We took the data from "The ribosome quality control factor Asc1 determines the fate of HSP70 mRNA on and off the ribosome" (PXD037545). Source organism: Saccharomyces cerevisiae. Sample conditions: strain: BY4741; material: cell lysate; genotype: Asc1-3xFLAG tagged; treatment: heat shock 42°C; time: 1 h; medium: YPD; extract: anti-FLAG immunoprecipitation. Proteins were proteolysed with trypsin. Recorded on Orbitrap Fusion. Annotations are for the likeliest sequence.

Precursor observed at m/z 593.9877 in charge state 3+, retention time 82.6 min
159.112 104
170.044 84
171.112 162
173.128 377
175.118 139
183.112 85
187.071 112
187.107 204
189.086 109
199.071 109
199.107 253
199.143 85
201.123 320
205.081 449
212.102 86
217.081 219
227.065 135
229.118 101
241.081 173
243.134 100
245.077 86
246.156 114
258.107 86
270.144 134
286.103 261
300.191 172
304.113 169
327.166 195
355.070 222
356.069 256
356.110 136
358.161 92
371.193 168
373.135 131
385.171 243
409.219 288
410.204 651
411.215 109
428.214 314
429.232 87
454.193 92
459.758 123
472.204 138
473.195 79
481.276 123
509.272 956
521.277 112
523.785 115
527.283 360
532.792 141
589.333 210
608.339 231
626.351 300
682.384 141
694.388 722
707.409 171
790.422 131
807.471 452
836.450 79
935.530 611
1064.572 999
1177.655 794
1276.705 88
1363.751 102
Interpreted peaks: 175.118: y1; 246.156: y2; 409.219: y3; 694.388: y5; 807.471: y6; 935.530: y7; 1064.572: y8; 532.792: y8²⁺; 1177.655: y9; 589.333: y9²⁺; 1363.751: y11; 682.384: y11²⁺; 790.422: y13²⁺; 527.283: y13³⁺; 201.123: b2; 459.758: y7-NH3²⁺; 523.785: y8-H2O²⁺; 183.112: b2-H2O; 270.144: b3-H2O; 173.128: a2; 159.112: int. SV-CO; 187.107: int. SV; 189.086: int. SE-CO; 199.071: int. SE-H2O; 217.081: int. SE; 243.134: int. IE; 258.107: int. EQ; 286.103: int. SSE-H2O; 300.191: int. SVI; 304.113: int. SSE; 371.193: int. IEQ; 429.232: int. ESVI
Sequences that fit:
1. LSSESVIEQIVK[+58.0055]YAR - 0.75
Observed mass: 1778.941 Da